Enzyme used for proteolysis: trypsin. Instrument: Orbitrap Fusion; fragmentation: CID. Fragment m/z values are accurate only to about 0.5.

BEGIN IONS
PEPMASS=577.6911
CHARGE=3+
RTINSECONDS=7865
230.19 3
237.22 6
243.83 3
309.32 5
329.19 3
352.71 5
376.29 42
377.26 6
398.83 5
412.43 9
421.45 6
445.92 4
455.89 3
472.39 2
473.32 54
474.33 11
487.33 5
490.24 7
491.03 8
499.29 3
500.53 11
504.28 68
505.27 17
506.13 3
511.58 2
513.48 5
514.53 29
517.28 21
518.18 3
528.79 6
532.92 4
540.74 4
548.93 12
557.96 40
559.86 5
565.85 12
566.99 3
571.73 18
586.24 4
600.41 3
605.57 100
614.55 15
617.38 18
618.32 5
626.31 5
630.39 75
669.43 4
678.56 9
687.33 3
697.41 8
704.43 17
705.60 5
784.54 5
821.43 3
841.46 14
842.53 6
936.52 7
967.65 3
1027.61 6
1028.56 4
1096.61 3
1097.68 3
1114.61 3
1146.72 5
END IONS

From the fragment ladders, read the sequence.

Converting the precursor at m/z 577.6911 (3+) to neutral mass gives 1730.051 Da.

With water plus a proton (19.018) as the starting point, the y ladder from the C-terminus reads:
y1 376.29: +357.27 = K(+229.16)
y2 504.28: +127.99 = Q
y3 617.38: +113.10 = L/I
y4 704.43: +87.05 = S
From the last y ion up to MH+: 1026.63 = residues not identified by this step

For the b series, read from the N-terminus and start from a proton (1.007):
b1 329.19: +328.18 = V with the terminal +229.16
b 626.31: +297.12 = perhaps C(+57.02) + H (order unknown)
b 697.41: +71.10 = A
b 784.54: +87.13 = S
b 841.46: +56.92 = G
b 1027.61: +186.15 = W
b 1114.61: +87.00 = S
Step from the last b ion to MH+ less water: 598.44 = residues not identified by this step

Sequence with mass gaps: [TMT6plex]-V[297.12]ASGWSLQK[TMT6plex]. L is written for L/I.

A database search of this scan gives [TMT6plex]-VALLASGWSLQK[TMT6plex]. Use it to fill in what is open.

297.12 = ALL (calculated 297.205)
Calculated mass 1730.050 Da; observed 1730.051 Da.

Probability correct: 99%
Annotated peaks: 376.29 -> y1; 504.28 -> y2; 617.38 -> y3; 704.43 -> y4; 352.71 -> y4^2; 329.19 -> b1; 626.31 -> b4; 697.41 -> b5; 784.54 -> b6; 841.46 -> b7; 1027.61 -> b8; 514.53 -> b8^2; 1114.61 -> b9; 557.96 -> b9^2; 614.55 -> b10^2; 678.56 -> b11^2; 412.43 -> b7-H2O^2; 1096.61 -> b9-H2O; 548.93 -> b9-H2O^2; 605.57 -> b10-H2O^2; 571.73 -> precursor-H2O^3; 377.26 -> y1 M+1; 505.27 -> y2 M+1; 618.32 -> y3 M+1; 705.60 -> y4 M+1; 842.53 -> b7 M+1; 1028.56 -> b8 M+1; 1097.68 -> b9-H2O M+1